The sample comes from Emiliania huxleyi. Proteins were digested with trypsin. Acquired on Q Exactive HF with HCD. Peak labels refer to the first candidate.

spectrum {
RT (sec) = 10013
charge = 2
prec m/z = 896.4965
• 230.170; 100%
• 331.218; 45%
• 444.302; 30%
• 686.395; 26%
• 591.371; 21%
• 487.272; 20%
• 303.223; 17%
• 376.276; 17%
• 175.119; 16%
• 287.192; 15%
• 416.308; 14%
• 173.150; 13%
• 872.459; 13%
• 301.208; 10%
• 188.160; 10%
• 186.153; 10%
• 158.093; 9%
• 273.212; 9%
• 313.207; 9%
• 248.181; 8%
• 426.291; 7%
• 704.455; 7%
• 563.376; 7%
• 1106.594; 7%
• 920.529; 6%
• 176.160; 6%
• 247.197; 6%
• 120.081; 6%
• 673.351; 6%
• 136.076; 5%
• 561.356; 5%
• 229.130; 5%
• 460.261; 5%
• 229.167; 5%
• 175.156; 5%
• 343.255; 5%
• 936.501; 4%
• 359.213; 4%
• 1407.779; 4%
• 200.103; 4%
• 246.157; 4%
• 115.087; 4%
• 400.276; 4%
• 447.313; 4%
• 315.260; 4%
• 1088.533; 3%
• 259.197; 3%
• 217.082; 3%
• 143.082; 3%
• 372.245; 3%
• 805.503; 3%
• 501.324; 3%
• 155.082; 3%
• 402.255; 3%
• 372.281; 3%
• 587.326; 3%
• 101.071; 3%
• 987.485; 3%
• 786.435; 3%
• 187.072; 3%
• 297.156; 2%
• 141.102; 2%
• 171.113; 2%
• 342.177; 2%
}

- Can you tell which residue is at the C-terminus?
  The residue is arginine (R).

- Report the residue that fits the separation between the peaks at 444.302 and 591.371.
  The observed gap, 147.069, agrees with the residue mass of phenylalanine (F), 147.068.

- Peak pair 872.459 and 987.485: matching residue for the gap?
  Peak-to-peak difference 115.026; matches aspartate (D), residue mass 115.027.

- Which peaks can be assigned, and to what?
  175.119	y1
246.157	y2
587.326	y6
686.395	y7
872.459	y9
987.485	y10
1088.533	y11
331.218	b1
444.302	b2
591.371	b3
704.455	b4
805.503	b5
920.529	b6
1106.594	b8
158.093	y1-NH3
229.130	y2-NH3
426.291	b2-H2O
303.223	a1
416.308	a2
563.376	a3
115.087	internal AA-CO
143.082	internal AA
171.113	internal VA
187.072	internal DA
200.103	internal AQ
217.082	internal TD
342.177	internal AAAQ
101.071	Q immonium
120.081	F immonium
230.170	cleaved tag

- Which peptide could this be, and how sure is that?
  [+229.1629]-TIFLTDADVAAAQAR [0.99]